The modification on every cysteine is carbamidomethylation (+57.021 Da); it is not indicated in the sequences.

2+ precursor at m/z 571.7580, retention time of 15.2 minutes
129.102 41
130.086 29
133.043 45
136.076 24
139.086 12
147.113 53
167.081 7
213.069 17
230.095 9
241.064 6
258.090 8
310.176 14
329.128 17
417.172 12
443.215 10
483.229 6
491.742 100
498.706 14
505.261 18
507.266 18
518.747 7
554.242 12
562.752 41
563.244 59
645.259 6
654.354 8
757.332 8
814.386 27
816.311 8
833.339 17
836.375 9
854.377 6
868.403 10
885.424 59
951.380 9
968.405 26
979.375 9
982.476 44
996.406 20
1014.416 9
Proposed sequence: CPACRTSYK
Assignment confidence: very high
Mass error: +0.5 ppm; Matched intensity: 84%; Bond coverage: 7 of 8; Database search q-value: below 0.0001; Neutral mass: 1141.501 Da; Residues whose order the peaks leave open: T6-S7
Peak identities:
147.11 y1
310.18 y2
654.35 y5
814.39 y6
885.42 y7
443.22 y7²⁺
982.48 y8
491.74 y8²⁺
258.09 b2
329.13 b3
645.26 b5
833.34 b7
417.17 b7²⁺
996.41 b8
498.71 b8²⁺
129.10 y1-H2O
130.09 y1-NH3
868.40 y7-NH3
483.23 y8-NH3²⁺
816.31 b7-NH3
979.38 b8-NH3
133.04 a1
230.10 a2
968.41 a8
562.75 parent-H2O²⁺
563.24 parent-NH3²⁺
136.08 imm Y

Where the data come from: Protein digestion was performed with trypsin. Fragment spectra were generated by HCD and measured on Orbitrap Exploris 480.